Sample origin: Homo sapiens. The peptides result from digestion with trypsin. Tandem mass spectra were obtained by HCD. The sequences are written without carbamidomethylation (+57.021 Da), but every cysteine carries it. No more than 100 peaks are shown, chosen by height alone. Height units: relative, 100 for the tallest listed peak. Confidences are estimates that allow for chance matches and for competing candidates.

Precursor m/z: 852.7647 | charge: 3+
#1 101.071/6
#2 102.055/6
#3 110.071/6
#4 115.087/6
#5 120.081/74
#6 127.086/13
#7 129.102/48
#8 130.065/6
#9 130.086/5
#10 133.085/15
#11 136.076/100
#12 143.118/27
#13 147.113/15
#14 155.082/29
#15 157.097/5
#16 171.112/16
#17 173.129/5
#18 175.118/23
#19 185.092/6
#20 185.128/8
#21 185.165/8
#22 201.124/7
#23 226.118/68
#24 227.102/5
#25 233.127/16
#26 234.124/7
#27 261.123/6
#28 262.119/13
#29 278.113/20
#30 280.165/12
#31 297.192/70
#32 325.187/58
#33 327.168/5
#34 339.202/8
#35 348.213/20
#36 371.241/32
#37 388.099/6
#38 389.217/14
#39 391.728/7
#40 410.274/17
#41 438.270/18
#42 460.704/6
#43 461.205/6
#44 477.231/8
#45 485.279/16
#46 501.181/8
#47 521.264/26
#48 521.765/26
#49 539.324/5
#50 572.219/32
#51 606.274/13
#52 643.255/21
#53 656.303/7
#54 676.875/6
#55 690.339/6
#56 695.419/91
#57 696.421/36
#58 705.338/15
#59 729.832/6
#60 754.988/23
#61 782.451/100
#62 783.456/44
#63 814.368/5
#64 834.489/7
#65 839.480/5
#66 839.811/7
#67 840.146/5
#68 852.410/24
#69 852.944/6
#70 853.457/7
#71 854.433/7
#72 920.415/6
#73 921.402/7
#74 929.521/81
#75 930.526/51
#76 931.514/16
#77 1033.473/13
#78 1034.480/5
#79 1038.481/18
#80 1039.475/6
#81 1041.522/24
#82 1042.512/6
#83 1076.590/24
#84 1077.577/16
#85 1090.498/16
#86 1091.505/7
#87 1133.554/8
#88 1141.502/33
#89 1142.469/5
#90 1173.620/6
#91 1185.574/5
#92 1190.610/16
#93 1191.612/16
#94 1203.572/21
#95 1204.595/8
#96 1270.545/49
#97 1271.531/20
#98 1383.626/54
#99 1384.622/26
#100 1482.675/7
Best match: GLPYKATEN(+0.98)DIYNFFSPLNPVR
Est. probability: 98%
Chemical formula: C119H174N28O35
Backbone bonds with an ion: 12 of 21
Taxon: Homo sapiens
Neutral mass: 2555.272 Da
Order not fixed by the main ion series: G1-L2, P3-K5, A6-D10, P17-L18, P20-V21
Peak annotations:
y1 +R: 175.118
y3 +PV: 371.241
y4 +N: 485.279
y6 +PL: 695.419
y6^2: 348.213
y7 +S: 782.451
y7^2: 391.728
y8 +F: 929.521
y9 +F: 1076.590
y10 +N: 1190.610
b2 +GL: 171.112
b5^2 +PYK: 280.165
b10: 1090.498
b11 +I: 1203.572
y10-17: 1173.620
b11-18: 1185.574
b20-17^2: 1133.554
a2: 143.118
int(PLN): 325.187
int(PYK): 389.217
int(PYKATE): 690.339
immonium E: 102.055
immonium F: 120.081
immonium Y: 136.076
y6+i: 696.421
y7+i: 783.456
y8+i: 930.526
b10+i: 1091.505
y10+i: 1191.612